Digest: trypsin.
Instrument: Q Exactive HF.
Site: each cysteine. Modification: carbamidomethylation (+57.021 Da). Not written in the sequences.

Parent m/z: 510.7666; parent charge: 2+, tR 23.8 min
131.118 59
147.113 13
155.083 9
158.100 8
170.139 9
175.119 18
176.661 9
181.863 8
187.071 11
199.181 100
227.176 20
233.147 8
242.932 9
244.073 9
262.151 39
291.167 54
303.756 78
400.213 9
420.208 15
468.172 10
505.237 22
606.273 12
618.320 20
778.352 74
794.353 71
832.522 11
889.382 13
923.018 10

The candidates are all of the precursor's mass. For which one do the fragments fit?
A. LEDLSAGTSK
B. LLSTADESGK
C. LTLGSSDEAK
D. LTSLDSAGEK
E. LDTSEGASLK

B. Matched b and y ions: 1 for A, 6 for B, 1 for C, 2 for D and 1 for E.

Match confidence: firm
Fragment annotation: 147.113 y1, 291.167 y3, 420.208 y4, 606.273 y6, 794.353 y8, 227.176 b2, 199.181 a2